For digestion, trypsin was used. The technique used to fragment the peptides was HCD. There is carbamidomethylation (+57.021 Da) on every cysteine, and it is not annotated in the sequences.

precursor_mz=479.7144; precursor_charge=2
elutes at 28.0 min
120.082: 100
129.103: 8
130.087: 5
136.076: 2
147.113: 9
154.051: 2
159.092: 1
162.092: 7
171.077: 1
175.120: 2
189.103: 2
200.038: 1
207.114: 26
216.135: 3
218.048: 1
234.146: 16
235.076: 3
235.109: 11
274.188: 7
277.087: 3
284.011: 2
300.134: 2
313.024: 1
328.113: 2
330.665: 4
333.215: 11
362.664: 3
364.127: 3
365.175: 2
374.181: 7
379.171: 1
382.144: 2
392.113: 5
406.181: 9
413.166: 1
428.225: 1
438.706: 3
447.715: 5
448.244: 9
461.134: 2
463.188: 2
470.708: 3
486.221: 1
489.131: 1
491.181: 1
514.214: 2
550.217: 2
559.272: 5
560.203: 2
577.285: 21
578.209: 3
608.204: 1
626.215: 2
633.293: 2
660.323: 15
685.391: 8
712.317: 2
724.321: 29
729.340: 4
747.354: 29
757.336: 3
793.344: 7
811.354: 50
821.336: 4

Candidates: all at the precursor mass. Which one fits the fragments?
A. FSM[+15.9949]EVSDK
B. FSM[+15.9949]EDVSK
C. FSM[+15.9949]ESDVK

B, sequence FSM[+15.9949]EDVSK. b and y ions with a match: 9 for A, 12 for B and 9 for C.

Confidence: 0.99
Explained peaks: 120.082 is F immonium, 129.103 is y1-H2O, 130.087 is y1-NH3, 147.113 is y1, 207.114 is a2, 216.135 is y2-H2O, 234.146 is y2, 235.076 is internal SM[+15.9949], 235.109 is b2, 277.087 is internal M[+15.9949]E, 330.665 is y6-CH4SO 2+, 333.215 is y3, 362.664 is y6 2+, 374.181 is y7-CH4SO 2+, 382.144 is b3, 392.113 is internal M[+15.9949]ED, 406.181 is y7 2+, 447.715 is precursor-CH4SO 2+, 448.244 is y4, 470.708 is precursor-H2O 2+, 491.181 is internal M[+15.9949]EDV, 559.272 is y5-H2O, 577.285 is y5, 608.204 is b5-H2O, 626.215 is b5, 660.323 is y6-CH4SO, 724.321 is y6, 747.354 is y7-CH4SO, 793.344 is y7-H2O, 811.354 is y7